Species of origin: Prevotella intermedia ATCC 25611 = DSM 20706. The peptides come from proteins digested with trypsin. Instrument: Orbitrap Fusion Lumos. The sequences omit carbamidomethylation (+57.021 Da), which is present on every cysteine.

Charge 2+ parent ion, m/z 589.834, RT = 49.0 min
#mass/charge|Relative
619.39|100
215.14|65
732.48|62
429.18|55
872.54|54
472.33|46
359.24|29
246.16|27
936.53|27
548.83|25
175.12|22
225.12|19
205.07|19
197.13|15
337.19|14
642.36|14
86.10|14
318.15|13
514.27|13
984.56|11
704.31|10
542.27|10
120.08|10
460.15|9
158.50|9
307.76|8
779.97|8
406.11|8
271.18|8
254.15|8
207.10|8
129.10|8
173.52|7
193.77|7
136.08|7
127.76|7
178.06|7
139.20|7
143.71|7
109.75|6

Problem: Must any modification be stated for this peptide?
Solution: Affirmative: oxidation on M4.

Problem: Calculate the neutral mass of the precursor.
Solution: It comes to 1177.653 Da, via (m/z − 1.00728) × 2.

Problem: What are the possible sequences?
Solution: ELGM(ox)LFILAR
P(correct): 99%
Other candidates: nothing close

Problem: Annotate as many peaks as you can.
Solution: 86.10 imm. L/I, 120.08 imm. F, 175.12 y1, 205.07 int GM(ox), 215.14 a2, 225.12 b2-H2O, 246.16 y2, 318.15 int LGM(ox), 359.24 y3, 429.18 b4-H2O, 472.33 y4, 542.27 b5-H2O, 619.39 y5, 732.48 y6, 872.54 y8-CH4SO, 936.53 y8

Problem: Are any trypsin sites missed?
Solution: No site was missed.

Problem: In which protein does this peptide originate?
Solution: DUF2179 domain-containing protein (CUC04_00355, A0A2G9IDZ2), residues 244 to 253 (shared; other genes: 12).

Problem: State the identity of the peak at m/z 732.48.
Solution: The peak at m/z 732.48 is assigned to y6, which represents the last 6 residues (LFILAR), charge 1+.

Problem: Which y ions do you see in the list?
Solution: y1, y2, y3, y4, y5, y6 and y8.